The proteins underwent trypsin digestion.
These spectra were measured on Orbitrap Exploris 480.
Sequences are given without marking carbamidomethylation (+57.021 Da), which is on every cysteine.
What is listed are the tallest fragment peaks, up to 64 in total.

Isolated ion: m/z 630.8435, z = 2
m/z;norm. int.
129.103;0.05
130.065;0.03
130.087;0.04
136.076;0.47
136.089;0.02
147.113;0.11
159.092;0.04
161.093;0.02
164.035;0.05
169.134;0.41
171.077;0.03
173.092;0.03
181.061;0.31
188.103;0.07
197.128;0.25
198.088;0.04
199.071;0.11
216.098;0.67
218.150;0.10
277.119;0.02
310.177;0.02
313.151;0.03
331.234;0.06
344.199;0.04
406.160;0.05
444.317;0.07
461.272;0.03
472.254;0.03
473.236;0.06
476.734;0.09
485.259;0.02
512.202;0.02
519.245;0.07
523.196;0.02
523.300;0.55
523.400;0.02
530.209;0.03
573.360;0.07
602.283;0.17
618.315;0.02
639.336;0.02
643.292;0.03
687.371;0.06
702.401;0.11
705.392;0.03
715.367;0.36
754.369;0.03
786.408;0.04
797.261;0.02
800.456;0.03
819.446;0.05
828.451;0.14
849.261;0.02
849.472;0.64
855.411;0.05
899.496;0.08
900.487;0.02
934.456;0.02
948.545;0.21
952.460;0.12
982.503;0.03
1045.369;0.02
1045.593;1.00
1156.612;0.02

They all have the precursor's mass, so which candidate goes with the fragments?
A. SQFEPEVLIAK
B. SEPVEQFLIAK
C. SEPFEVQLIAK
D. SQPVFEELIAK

D: SQPVFEELIAK.

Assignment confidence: secure, 99%
Annotation: 129.10 [y1-H2O]; 130.09 [y1-NH3]; 147.11 [y1]; 169.13 [internal PV-CO]; 188.10 [a2]; 197.13 [internal PV]; 198.09 [b2-H2O]; 199.07 [b2-NH3]; 216.10 [b2]; 218.15 [y2]; 277.12 [internal FE]; 313.15 [b3]; 331.23 [y3]; 344.20 [internal PVF]; 406.16 [internal FEE]; 444.32 [y4]; 472.25 [internal QPVF]; 473.24 [internal PVFE]; 485.26 [internal EELI]; 519.25 [internal FEEL]; 523.30 [y9++]; 573.36 [y5]; 602.28 [internal PVFEE]; 702.40 [y6]; 715.37 [internal PVFEEL]; 849.47 [y7]; 948.55 [y8]; 1045.59 [y9]
Probable co-eluting peptide: STSGSM[+15.9949]DDLYNMINTVK (3+, m/z 631.28): 461.27 [y4]; 705.39 [y6]; 797.26 [b8]; 982.50 [y8]